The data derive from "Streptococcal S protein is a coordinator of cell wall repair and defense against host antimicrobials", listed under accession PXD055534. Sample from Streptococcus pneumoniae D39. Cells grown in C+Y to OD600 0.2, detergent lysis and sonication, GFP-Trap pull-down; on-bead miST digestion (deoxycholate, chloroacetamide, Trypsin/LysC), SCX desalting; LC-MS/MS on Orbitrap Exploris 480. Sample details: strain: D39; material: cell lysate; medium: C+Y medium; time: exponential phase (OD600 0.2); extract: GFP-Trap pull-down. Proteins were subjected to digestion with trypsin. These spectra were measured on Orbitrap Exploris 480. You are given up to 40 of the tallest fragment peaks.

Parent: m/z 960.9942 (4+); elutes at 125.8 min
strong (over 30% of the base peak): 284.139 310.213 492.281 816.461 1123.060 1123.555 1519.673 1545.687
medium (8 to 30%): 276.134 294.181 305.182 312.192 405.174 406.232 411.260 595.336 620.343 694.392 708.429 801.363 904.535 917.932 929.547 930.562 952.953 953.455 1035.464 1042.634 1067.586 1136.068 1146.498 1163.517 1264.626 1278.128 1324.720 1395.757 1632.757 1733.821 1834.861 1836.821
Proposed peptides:
- VLPTPMMNIINGGSHSDAPIAFQEFMILPVGAPTFK | 60%
Neutral mass: 3839.948 Da
Fragment matches:
294.181: y2
310.213: b3
312.192: int LPT
405.174: int FQE
411.260: b4
492.281: y4
620.343: y6
816.461: y8
929.547: y9
1042.634: y10
1123.555: b22-H2O++